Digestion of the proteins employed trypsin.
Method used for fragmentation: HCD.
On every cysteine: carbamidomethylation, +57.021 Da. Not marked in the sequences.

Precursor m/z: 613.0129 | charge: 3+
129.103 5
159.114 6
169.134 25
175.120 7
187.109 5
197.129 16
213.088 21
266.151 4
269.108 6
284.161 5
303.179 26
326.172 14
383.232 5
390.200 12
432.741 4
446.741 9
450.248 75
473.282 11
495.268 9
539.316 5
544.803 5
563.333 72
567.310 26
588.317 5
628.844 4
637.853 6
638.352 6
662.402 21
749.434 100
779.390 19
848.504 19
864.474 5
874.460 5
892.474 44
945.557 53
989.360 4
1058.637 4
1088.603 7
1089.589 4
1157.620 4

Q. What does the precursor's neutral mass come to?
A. Applying (m/z − 1.00728) × 3 yields 1836.017 Da.

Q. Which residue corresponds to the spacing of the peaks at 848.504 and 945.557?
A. Measured gap 97.053 versus residue mass 97.053: a match to proline (P).

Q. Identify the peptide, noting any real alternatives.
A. IGKMHPDIPVSVIFGAR [confident]

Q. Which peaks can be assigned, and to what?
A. 159.114 int(VS-CO) | 169.134 int(PV-CO) | 175.120 y1 | 187.109 int(VS) | 197.129 int(PV) | 213.088 int(PD) | 269.108 int(MH) | 284.161 b5++ | 303.179 y3 | 326.172 int(PDI) | 383.232 int(PVSV) | 390.200 b7++ | 446.741 b8++ | 450.248 y4 | 473.282 y9++ | 495.268 b9++ | 539.316 a5 | 544.803 b10++ | 563.333 y5 | 567.310 b5 | 588.317 b11++ | 628.844 b12-H2O++ | 637.853 b12++ | 638.352 b12++ 13C | 662.402 y6 | 749.434 y7 | 779.390 b7 | 848.504 y8 | 864.474 a8 | 874.460 b8-H2O | 892.474 b8 | 945.557 y9 | 1058.637 y10 | 1088.603 b10 | 1157.620 b11-H2O

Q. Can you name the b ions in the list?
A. b5, b7, b8, b9, b10, b11 and b12.

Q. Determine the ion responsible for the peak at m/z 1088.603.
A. The annotation at m/z 1088.603 is b10, which stands for the first 10 residues (IGKMHPDIPV), charge 1+.